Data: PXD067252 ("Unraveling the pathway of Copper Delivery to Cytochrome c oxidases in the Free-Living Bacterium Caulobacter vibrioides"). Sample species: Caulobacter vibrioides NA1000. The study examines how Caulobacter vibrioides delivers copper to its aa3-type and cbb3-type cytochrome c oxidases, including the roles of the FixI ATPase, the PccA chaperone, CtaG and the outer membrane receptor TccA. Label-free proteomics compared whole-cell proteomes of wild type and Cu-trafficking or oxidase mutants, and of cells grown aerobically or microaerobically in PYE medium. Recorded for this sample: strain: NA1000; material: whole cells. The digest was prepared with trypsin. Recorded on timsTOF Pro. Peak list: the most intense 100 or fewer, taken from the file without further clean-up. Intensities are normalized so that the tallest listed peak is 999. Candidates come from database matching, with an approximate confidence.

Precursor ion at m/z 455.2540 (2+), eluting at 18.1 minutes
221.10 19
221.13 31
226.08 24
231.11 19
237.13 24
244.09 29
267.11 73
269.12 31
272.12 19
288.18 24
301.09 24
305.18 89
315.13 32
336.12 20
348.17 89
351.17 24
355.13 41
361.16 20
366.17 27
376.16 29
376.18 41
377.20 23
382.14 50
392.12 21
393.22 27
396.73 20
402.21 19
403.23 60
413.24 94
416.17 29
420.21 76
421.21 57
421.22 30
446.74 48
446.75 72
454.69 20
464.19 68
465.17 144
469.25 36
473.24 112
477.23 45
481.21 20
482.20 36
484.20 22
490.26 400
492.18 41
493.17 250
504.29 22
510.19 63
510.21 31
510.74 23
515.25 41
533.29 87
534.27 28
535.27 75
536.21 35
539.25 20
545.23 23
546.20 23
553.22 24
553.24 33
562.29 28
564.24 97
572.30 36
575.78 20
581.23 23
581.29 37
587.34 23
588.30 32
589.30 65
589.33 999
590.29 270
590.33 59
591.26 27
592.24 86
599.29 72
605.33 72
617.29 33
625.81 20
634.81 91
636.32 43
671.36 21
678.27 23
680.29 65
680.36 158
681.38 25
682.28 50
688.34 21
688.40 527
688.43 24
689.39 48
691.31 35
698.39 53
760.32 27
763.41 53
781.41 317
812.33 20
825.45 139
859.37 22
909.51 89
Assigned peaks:
y3 +TGK 305.18
y4 +D 420.21
y5 +I 533.29
y6 +F 680.36
y7 +T 781.41
b5 605.33
b7 +TG 763.41
b5-NH3 588.30
p-NH3 2+ 446.74
p 909.51
Top candidate: KTFIDTGK 90%
Modifications: none
Precursor error: -3.6 ppm
Share of listed intensity explained: 15%
Cleavages seen: 6 of 7
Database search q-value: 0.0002
Protein's organism: Caulobacter vibrioides